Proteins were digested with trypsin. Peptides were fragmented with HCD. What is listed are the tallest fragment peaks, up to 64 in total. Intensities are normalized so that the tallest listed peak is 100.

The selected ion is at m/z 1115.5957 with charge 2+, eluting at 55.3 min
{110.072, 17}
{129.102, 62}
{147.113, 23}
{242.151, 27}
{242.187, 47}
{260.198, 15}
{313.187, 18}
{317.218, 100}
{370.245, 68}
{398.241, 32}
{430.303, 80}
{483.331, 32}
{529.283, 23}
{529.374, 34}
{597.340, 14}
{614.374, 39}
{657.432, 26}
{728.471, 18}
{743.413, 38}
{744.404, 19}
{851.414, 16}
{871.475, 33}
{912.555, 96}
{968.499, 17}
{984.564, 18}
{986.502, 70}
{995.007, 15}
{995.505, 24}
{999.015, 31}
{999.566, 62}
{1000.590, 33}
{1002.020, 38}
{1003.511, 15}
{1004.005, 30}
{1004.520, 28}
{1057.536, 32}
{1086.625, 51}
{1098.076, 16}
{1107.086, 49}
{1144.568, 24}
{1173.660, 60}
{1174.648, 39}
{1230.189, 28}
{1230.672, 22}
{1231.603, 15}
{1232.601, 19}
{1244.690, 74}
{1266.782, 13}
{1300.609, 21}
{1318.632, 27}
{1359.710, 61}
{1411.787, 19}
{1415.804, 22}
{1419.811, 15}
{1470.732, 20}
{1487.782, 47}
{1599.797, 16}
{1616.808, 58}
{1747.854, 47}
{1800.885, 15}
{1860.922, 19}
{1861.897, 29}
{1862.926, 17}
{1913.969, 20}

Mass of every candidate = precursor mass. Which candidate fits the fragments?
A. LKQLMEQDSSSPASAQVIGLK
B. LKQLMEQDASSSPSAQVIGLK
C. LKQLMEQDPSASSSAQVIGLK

B: LKQLMEQDASSSPSAQVIGLK. b and y ions matched to peaks: 24 for A, 31 for B and 24 for C.

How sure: 99%
Identified fragments: y3 = 317.218; y9 = 912.555; y4 = 430.303; y13 = 1244.690; b8 = 986.502; b3 = 370.245; y1-H2O = 129.102; y14 = 1359.710; y12 = 1173.660; y16 = 1616.808; y11 = 1086.625; prec-NH3++ = 1107.086; y15 = 1487.782; b2 = 242.187; y17 = 1747.854; b5 = 614.374; b6 = 743.413; y5 = 529.374; b7 = 871.475; b9 = 1057.536; b4 = 483.331; internal QVIG = 398.241; internal QL = 242.151; b12 = 1318.632; y6 = 657.432; y19++ iso1 = 995.505; b10 = 1144.568; y1 = 147.113; b12-H2O = 1300.609; y15-NH3 = 1470.732; b18 = 1913.969; b11 iso1 = 1232.601; y18 = 1860.922; y7 = 728.471; b8-H2O = 968.499; y16-NH3 = 1599.797; b16++ = 851.414; b11 = 1231.603; b17 = 1800.885; y2 = 260.198; y19++ = 995.007; b5-NH3 = 597.340